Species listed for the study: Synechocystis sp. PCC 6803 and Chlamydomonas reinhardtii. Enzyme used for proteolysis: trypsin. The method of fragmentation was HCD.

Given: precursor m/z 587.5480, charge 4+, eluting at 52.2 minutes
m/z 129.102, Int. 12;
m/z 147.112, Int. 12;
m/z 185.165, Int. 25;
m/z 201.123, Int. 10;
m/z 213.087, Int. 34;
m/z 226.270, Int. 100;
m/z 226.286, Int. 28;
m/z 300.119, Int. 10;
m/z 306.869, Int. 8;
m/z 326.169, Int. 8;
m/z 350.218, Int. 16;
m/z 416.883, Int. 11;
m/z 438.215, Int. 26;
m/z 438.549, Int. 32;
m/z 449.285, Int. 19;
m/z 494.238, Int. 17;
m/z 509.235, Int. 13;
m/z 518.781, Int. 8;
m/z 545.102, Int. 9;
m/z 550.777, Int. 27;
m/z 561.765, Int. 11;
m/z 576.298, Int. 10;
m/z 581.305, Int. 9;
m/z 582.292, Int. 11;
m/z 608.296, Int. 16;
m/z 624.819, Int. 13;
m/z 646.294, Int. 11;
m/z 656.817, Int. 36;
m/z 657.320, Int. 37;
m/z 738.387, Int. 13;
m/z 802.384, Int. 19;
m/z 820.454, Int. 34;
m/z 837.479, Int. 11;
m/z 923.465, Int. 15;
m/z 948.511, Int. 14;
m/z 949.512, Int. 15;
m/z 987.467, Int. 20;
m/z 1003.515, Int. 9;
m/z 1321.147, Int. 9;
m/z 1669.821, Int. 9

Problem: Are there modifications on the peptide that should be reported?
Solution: Yes, the peptide has oxidation on M19.

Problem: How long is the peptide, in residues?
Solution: Its length is 22 residues.

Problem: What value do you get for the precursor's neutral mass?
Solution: A neutral mass of 2346.163 Da follows from (m/z − 1.00728) × 4.

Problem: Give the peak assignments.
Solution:
ion	m/z
y1+	147.112
y5+	509.235
y6+	646.294
y8+	802.384
y10+	987.467
y10++	494.238
y11++	550.777
y12++	608.296
y13++	656.817
y13+++	438.215
b4+	449.285
b7+	820.454
b8+	948.511
y1-H2O+	129.102
y8-CH4SO+	738.387
y10-CH4SO+	923.465
y11-CH4SO++	518.781
y13-CH4SO++	624.819
a2+	185.165
internal SPD	300.119
internal PDI	326.169
internal LVH	350.218
y13+++ 13C	438.549
y13++ 13C	657.320
b8+ 13C	949.512

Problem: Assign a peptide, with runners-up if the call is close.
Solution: VLVHIEEQSPDIGQGVHGM[Oxidation]GTK (confidence 98%)

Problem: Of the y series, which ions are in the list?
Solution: y1, y5, y6, y8, y10, y11, y12 and y13.